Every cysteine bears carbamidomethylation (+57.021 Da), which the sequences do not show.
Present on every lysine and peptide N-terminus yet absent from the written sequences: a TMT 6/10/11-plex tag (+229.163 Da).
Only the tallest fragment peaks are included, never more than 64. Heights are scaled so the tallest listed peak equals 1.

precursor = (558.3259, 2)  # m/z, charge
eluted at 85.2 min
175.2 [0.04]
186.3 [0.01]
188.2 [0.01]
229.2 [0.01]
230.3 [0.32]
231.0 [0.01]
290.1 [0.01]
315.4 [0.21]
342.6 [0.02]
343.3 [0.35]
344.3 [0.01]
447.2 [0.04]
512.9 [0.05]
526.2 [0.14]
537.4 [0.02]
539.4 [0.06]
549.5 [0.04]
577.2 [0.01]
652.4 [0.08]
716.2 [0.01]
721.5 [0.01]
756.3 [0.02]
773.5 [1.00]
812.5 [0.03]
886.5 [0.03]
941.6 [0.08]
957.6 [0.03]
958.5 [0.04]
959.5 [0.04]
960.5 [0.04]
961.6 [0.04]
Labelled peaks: y6 = 773.5, b1 = 343.3, a1 = 315.4, b6 = 941.6, b4 = 652.4, b3 = 539.4, y3-NH3 = 447.2, parent-H2O++ = 549.5, y1 = 175.2, b5 = 812.5
Ranking:
1. IPVICER	99%
Formula: C46[13C]4H87N12[15N]O13S
Calculated monoisotopic mass: 1114.6372 Da
Intensity explained: 68%
Bonds covered: 5 of 6
Protein: Autophagy-related protein (PAPYR_1230, A0ABQ8UZ53)
Order not shown by the fragments: P2-V3

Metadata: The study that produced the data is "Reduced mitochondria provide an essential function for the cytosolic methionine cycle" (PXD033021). The specimen is from Paratrimastix pyriformis. Sample conditions: material: cells; tmt channels: differential centrifugation subcellular fractions (LOPIT). The peptides result from digestion with trypsin. Tandem mass spectra were obtained on Orbitrap Fusion by means of CID fragmentation. Low-resolution MS/MS; allow 0.5 m/z on fragment masses.